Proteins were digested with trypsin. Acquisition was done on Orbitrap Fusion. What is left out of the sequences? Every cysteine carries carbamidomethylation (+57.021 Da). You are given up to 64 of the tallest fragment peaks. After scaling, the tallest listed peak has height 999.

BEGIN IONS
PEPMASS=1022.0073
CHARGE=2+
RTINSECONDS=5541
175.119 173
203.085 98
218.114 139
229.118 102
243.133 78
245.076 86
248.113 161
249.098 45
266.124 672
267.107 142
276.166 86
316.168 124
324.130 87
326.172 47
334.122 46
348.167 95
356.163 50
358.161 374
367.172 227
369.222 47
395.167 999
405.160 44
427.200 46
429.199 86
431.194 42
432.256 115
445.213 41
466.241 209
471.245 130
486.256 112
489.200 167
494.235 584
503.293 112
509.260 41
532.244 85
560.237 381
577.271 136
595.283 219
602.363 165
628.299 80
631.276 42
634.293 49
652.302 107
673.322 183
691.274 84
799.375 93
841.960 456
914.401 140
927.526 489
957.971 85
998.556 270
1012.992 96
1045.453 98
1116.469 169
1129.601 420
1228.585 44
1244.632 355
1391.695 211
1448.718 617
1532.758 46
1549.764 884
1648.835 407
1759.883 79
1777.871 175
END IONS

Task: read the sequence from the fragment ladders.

The precursor appears at m/z 1022.0073 with charge 2+; its neutral mass is 2042.000 Da.

y ions: C-terminus first, starting mass water plus a proton (19.018):
y1 175.119: +156.101 = R
y2 276.166: +101.047 = T
y(n) 432.256: +156.090 = maybe R, or G + V; order not shown
y(n) 503.293: +71.037 = A
y(n) 602.363: +99.070 = V
y(n) 927.526: +325.163 = residues left unassigned
y(n) 998.556: +71.030 = A
y(n) 1129.601: +131.045 = M
y(n) 1244.632: +115.031 = D
y(n) 1391.695: +147.063 = F
y(n) 1448.718: +57.023 = G
y(n) 1549.764: +101.046 = T
y(n) 1648.835: +99.071 = V
y(n) 1777.871: +129.036 = E
Remainder from the last y ion to MH+: 265.14 = maybe H + K, or H + Q; order not shown

b ions in order from the N-terminus, measured from a proton (1.007):
b(n) 266.124: +265.117 = maybe H + Q; order not shown
b(n) 395.167: +129.043 = E
b(n) 494.235: +99.068 = V
b(n) 595.283: +101.048 = T
b(n) 652.302: +57.019 = G
b(n) 799.375: +147.073 = F
b(n) 914.401: +115.026 = D
b(n) 1116.469: +202.068 = maybe A + M, or D + S; order not shown

Partial sequence: (265.117 Da)EVTGFDMA(325.163 Da)VA(156.090 Da)TR.

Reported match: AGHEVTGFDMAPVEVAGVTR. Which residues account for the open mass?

Gap 265.117 -> AGH (265.117)
Gap 325.163 -> PVE (325.164)
Gap 156.090 -> GV (156.090)
Total: 2041.989 Da calculated, 2042.000 Da from the precursor.

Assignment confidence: 90%
Fragment ions: {"175.119": "y1", "276.166": "y2", "432.256": "y4", "503.293": "y5", "602.363": "y6", "927.526": "y9", "998.556": "y10", "1129.601": "y11", "1244.632": "y12", "1391.695": "y13", "1448.718": "y14", "1549.764": "y15", "1648.835": "y16", "1777.871": "y17", "957.971": "y18^2+", "266.124": "b3", "395.167": "b4", "494.235": "b5", "595.283": "b6", "652.302": "b7", "799.375": "b8", "914.401": "b9", "1116.469": "b11", "248.113": "b3-H2O", "577.271": "b6-H2O", "634.293": "b7-H2O", "367.172": "a4", "466.241": "a5", "1012.992": "p-H2O^2+", "203.085": "int. MA", "229.118": "int. EV", "249.098": "int. HE-H2O", "267.107": "int. HE", "324.130": "int. GHE", "326.172": "int. PVE"}